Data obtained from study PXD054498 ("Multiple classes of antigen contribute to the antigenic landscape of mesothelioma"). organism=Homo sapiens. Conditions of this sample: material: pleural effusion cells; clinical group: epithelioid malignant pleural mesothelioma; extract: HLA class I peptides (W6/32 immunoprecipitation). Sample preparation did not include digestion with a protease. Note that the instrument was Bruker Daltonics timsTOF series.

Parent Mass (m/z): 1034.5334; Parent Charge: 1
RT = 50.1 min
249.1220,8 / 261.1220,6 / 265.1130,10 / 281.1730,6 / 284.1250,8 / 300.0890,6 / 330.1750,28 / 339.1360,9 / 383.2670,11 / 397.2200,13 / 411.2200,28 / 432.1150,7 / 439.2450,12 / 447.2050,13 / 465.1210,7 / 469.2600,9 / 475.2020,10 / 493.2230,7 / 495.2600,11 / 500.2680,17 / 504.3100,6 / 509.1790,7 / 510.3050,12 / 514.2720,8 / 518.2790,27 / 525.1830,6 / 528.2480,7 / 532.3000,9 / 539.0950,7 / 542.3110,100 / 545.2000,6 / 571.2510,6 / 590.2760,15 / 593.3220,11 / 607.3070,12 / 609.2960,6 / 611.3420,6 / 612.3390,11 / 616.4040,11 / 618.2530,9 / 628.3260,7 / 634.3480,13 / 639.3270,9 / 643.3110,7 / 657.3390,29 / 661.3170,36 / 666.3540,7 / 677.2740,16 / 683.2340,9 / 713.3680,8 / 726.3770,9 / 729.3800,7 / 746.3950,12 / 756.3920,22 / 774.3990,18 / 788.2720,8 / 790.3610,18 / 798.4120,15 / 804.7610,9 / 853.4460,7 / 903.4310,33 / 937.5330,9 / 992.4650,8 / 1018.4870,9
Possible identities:
* TYLDPALEL	99%
PTMs: none
Molecular formula: C48H75N9O16
Intensity explained: 41%
Backbone bonds with an ion: 7 of 8
Source protein: V-type proton ATPase subunit S1 (ATP6AP1, Q15904)
Location: 76-84
Order not fixed by the main ion series: T1-Y2
Interpreted peaks: {"542.31": "y5", "661.32": "b6", "903.43": "b8", "657.34": "y6", "411.22": "internal-PALE", "756.39": "b7-H2O", "774.40": "b7", "590.28": "b5", "746.40": "a7", "265.11": "b2", "475.20": "b4-H2O", "639.33": "y6-H2O", "284.13": "internal-DPA", "643.31": "b6-H2O", "493.22": "b4"}